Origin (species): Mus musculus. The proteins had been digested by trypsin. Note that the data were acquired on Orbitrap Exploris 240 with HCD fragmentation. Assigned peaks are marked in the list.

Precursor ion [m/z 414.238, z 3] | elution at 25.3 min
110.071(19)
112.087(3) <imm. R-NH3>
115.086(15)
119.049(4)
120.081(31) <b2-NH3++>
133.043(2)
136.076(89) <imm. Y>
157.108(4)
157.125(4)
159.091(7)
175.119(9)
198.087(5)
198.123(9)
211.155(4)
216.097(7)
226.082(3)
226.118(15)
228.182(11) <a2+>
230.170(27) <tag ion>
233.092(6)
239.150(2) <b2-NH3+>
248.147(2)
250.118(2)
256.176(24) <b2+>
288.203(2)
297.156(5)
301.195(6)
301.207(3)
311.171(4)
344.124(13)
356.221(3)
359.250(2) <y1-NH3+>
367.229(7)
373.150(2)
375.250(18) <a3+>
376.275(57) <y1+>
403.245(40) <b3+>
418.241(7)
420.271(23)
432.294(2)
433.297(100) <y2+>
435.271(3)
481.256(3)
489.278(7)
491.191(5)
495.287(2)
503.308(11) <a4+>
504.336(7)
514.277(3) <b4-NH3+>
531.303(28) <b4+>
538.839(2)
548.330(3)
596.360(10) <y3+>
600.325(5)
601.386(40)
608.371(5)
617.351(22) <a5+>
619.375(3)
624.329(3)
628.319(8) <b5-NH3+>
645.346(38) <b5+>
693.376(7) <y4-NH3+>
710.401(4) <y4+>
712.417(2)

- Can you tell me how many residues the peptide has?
  It contains 8 residues.

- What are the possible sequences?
  RVFQNYGK[TMT6plex] [99%]